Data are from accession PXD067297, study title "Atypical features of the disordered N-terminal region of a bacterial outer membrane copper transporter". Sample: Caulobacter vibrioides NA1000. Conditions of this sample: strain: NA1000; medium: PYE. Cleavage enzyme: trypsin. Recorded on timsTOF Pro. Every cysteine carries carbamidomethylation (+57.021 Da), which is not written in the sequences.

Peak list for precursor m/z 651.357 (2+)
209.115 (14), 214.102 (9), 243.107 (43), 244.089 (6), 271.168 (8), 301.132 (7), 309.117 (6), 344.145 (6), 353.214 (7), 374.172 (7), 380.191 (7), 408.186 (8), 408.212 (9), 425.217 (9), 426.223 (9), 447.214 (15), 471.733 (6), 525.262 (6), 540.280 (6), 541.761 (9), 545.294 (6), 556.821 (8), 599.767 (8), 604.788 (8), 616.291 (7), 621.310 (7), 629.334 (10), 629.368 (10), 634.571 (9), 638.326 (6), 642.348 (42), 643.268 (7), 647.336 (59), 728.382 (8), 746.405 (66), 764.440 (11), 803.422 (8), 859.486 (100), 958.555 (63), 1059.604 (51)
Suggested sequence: NGATVLVSLDGAGK (confidence 90%)
Mods: none
Elemental formula: C55H96N16O20
Calculated monoisotopic mass: 1300.6987 Da
Share of listed intensity explained: 68%
Bonds covered: 6 of 13
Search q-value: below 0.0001
Protein: Uncharacterized protein (CCNA_00636, A0A0H3C692)
Protein positions: 70-83
Termini: one end was not made by the enzyme
Peak identities: y9 = 859.486; y8 = 746.405; y10 = 958.555; y7 = 647.336; y11 = 1059.604; b3 = 243.107; parent-H2O^2 = 642.348; y5 = 447.214; y7-H2O = 629.334; b5-H2O = 425.217; y8-H2O = 728.382; y12-H2O^2 = 556.821